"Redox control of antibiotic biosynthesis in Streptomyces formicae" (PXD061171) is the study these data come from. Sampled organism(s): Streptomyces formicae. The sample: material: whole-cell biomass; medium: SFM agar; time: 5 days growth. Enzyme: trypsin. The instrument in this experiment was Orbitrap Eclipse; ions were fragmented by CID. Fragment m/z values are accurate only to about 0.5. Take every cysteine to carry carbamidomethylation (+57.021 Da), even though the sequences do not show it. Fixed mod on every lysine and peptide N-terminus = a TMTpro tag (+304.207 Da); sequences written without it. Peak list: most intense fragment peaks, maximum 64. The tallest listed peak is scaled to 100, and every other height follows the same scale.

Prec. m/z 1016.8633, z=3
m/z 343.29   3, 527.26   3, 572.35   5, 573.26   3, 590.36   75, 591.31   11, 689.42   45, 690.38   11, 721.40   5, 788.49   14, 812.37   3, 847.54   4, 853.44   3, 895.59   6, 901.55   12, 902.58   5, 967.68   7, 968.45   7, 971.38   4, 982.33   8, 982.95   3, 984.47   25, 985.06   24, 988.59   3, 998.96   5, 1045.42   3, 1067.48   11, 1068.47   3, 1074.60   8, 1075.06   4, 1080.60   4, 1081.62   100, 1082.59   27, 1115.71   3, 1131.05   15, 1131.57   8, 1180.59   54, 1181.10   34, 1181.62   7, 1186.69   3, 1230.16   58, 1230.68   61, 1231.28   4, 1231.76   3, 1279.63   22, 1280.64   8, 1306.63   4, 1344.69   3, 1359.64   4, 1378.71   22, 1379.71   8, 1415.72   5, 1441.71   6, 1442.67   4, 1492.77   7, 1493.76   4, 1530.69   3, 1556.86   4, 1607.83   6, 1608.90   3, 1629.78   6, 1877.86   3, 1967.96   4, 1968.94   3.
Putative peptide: SFGTDVAVPGAWDPSAADVIVVPGGGFR (0.90)
Intensity explained: 64%
Cleavages seen: 12 of 27
Source protein: ThiJ/PfpI family protein (KY5_7926c, A0A291QN69)
Location: 82-109
Precursor neutral mass: 3047.568 Da
Termini: one end was not made by the enzyme
Residues the ladder does not order: S1-D5, V6-V8, P9-A11, S15-A16, D18-V19, P23-R28
Fragment matches: b8 1081.62 | y6 590.36 | b22(2+) 1230.16 | b21(2+) 1180.59 | y7 689.42 | b8+i 1082.59 | y20(2+) 984.47 | b20(2+) 1131.05 | y8 788.49 | y9 901.55 | y6+i 591.31 | y7+i 690.38 | b19(2+) 1074.60 | b17(2+) 967.68 | b12 1492.77 | b13 1607.83 | y15 1441.71 | y15(2+) 721.40 | y6-H2O 572.35 | y9+i 902.58 | y20 1967.96 | y16 1556.86 | b11 1306.63 | y15+i 1442.67 | b12+i 1493.76 | y11 1115.71 | y12 1186.69 | y14 1344.69 | y20+i 1968.94 | b5 812.37 | b13+i 1608.90